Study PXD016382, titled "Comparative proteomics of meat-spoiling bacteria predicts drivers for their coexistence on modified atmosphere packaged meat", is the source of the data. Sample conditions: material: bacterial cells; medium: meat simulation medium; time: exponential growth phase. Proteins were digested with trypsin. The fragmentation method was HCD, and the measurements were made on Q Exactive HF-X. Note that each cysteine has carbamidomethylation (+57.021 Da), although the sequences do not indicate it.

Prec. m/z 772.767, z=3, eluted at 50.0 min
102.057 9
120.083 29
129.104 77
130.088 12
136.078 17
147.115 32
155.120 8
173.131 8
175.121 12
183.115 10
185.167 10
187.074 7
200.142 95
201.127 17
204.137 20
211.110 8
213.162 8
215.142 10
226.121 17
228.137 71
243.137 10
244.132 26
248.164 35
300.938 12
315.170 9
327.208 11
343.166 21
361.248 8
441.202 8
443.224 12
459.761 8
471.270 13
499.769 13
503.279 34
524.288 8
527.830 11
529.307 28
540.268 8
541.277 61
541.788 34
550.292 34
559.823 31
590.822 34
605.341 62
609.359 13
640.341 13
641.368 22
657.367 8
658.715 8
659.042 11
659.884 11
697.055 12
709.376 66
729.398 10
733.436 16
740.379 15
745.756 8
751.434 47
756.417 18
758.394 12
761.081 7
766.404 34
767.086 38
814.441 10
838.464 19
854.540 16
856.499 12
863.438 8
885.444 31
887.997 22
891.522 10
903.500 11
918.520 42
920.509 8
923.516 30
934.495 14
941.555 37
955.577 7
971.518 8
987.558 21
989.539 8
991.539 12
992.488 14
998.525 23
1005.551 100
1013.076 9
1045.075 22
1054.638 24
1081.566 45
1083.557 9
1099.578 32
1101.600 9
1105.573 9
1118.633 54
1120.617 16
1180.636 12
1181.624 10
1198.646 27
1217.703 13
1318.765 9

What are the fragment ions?
102.057 = imm. E, 129.104 = y1-H2O, 130.088 = y1-NH3, 147.115 = y1, 173.131 = internal TV-CO, 183.115 = internal TV-H2O, 185.167 = internal VI-CO, 200.142 = a2, 201.127 = internal TV, 211.110 = b2-NH3, 213.162 = internal VI, 215.142 = internal LT, 228.137 = b2, 243.137 = internal EL, 244.132 = internal DK, 248.164 = y2, 315.170 = a3, 343.166 = b3, 361.248 = y3, 443.224 = b8 2+, 459.761 = y8 2+, 499.769 = b9 2+, 503.279 = y9 2+, 524.288 = b5-H2O, 550.292 = b10 2+, 559.823 = y10 2+, 590.822 = b11-H2O 2+, 605.341 = y5, 609.359 = y11 2+, 641.368 = b6, 658.715 = y18 3+, 659.884 = y12 2+, 697.055 = y19 3+, 733.436 = y6, 751.434 = precursor-CH4SO 3+, 767.086 = precursor-NH3 3+, 838.464 = y15 2+, 885.444 = b8, 887.997 = y16 2+, 918.520 = y8, 923.516 = y17 2+, 941.555 = y9-CH4SO, 987.558 = y18 2+, 998.525 = b9, 1005.551 = y9, 1013.076 = y19-CH4SO 2+, 1045.075 = y19 2+, 1054.638 = y10-CH4SO, 1081.566 = b10-H2O, 1099.578 = b10, 1118.633 = y10, 1180.636 = b11-H2O, 1181.624 = b11-NH3, 1198.646 = b11, 1217.703 = y11, 1318.765 = y12

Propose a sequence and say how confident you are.
NLDKAVDELTVISGQKPM(ox)ITK
Certainty: confident